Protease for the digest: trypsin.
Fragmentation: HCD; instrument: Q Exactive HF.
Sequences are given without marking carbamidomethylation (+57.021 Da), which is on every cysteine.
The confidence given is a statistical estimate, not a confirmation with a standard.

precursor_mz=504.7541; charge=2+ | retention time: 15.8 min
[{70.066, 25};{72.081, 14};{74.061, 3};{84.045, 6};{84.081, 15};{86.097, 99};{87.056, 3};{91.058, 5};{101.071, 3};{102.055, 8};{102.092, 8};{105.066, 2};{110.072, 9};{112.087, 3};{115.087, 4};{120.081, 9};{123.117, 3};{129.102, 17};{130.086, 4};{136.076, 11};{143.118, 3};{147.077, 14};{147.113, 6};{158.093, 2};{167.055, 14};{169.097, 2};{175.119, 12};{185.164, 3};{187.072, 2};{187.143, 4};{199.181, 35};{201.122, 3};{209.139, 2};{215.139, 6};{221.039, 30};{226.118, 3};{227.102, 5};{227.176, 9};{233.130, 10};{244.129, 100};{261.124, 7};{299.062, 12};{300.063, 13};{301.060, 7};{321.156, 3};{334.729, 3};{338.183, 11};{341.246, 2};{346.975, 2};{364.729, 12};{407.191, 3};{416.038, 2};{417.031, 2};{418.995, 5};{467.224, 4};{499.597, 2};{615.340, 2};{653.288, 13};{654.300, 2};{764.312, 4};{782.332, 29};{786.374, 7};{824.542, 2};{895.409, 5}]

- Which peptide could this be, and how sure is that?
  LLEGEEYR (0.99)

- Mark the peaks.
  175.119 = y1, 338.183 = y2, 467.224 = y3, 653.288 = y5, 782.332 = y6, 895.409 = y7, 227.176 = b2, 158.093 = y1-NH3, 321.156 = y2-NH3, 764.312 = y6-H2O, 199.181 = a2, 84.045 = immonium E-H2O, 86.097 = immonium L/I, 102.055 = immonium E, 112.087 = immonium R-NH3, 136.076 = immonium Y

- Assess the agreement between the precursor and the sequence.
  That is an error of +1.3 ppm, since the calculated m/z is 504.7535.

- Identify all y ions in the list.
  y1, y2, y3, y5, y6 and y7.

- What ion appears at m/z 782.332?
  The ion observed at m/z 782.332 is y6. It represents the last 6 residues (EGEEYR), charge 1+.

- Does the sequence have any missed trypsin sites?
  No missed sites.